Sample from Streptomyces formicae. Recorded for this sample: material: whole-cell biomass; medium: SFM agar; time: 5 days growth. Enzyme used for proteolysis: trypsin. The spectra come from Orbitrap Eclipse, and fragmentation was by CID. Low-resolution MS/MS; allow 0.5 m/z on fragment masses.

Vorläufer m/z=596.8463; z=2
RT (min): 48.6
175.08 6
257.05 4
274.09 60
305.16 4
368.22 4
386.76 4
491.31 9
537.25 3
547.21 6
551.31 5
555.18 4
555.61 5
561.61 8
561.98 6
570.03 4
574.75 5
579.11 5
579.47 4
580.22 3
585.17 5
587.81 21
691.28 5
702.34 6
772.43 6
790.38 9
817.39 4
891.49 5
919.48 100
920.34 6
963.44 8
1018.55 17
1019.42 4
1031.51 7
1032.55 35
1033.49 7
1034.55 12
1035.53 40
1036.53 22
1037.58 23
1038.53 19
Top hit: [+304.2071]-GEVTVEVR 0.60 or [+304.2071]-ADTVVEVR 0.40
Neutral mass: 1191.678 Da
Marked peaks (best match): y1 = 175.08; y2 = 274.09; y6 = 702.34; b2 = 491.31; b4 = 691.28; b5 = 790.38; b6 = 919.48; b7 = 1018.55; y2-NH3 = 257.05; b5-H2O = 772.43; a6 = 891.49; prec-H2O²⁺ = 587.81; b6 isotope = 920.34; b7 isotope = 1019.42